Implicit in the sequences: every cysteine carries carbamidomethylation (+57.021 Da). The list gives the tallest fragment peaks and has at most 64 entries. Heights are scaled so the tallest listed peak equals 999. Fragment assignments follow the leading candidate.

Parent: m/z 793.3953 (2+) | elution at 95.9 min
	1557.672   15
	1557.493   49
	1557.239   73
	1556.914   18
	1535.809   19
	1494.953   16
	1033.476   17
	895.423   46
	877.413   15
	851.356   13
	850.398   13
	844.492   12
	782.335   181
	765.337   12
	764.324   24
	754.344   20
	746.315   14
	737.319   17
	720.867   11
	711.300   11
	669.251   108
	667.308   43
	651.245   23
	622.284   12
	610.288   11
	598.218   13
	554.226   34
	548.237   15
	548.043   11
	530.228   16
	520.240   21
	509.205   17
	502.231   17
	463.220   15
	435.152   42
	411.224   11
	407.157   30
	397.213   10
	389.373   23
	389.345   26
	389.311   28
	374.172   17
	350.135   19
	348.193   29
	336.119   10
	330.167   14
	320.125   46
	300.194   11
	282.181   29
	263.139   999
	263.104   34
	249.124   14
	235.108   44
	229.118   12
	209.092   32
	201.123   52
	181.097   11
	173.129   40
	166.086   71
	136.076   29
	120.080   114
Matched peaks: imm. F 120.08, imm. Y 136.08, y1 166.09, a2 201.12, b2 229.12, int. YA 235.11, int. DF 263.10, y2 263.14, int. LVS-H2O 282.18, int. LVS 300.19, int. DFG 320.13, int. SLE 330.17, int. GDY 336.12, a3 348.19, int. DYA 350.14, y3-H2O 374.17, int. GDYA 407.16, int. DFGD 435.15, int. DYAL 463.22, a5 520.24, b5-H2O 530.23, b5 548.24, b6 711.30, a7 754.34, b7-H2O 764.32, b7 782.34, b8-H2O 877.41, b8 895.42
Putative peptide: IDFGDYALVSLEPF
Confidence: near certain
Calculated mass: 1584.7712 Da
Explained intensity: 71%
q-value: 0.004
Source protein: Large ribosomal subunit protein uL16 (rplP, A0A0B7GX64)
Precursor neutral mass: 1584.776 Da
Specificity: one end was not made by the enzyme
Stretches of unproven order: I1-D2, F3-D5, V9-E12

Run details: Protease: trypsin. The mass spectrometer was Q Exactive.